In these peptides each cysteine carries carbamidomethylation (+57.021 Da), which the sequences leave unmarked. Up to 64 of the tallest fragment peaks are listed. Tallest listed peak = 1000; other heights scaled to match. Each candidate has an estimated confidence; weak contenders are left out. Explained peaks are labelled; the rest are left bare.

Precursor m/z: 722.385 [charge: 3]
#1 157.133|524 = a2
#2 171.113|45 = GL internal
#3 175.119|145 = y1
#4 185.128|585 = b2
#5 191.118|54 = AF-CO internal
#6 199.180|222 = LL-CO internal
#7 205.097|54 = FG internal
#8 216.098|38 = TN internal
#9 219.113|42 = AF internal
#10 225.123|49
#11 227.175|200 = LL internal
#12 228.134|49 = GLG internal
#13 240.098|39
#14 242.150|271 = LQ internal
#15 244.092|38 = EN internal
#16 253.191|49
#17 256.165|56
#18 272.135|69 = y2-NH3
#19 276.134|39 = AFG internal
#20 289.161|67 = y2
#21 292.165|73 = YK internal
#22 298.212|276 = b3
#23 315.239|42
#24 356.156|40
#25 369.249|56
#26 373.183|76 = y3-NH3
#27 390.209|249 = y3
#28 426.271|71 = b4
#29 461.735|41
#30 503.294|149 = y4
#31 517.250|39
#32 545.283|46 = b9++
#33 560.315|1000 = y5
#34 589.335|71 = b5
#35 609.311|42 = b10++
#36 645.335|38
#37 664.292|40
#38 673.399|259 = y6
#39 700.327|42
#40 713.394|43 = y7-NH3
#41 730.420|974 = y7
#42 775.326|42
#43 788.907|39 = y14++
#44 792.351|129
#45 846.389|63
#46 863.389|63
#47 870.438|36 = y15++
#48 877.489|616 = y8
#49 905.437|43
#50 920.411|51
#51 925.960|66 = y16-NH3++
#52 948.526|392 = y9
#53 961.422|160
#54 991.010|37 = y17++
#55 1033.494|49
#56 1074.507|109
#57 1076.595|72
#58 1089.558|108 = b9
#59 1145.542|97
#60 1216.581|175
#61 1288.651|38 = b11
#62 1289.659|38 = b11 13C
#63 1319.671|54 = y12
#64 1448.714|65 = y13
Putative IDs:
1) ALLQYKENEQAFGLGITNR - 99%
Modified residues: none
Explained intensity: 82%
Cleavages seen: 16 of 18
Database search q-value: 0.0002
Protein: Putative 2-C-methyl-D-erythritol 4-phosphate cytidylyltransferase (tarI, C7G9G5)
Protein positions: 227-245
Precursor neutral mass: 2164.133 Da

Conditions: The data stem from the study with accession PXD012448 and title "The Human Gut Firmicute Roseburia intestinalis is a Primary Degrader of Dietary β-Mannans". This one is from Roseburia intestinalis L1-82. The sample: strain: L1-82; genome: PRJNA30005; medium: YCFA with 0.5% acetylated galactoglucomannan; time: mid-exponential phase. Digestion was done with trypsin. Which instrument and fragmentation? Q Exactive and HCD.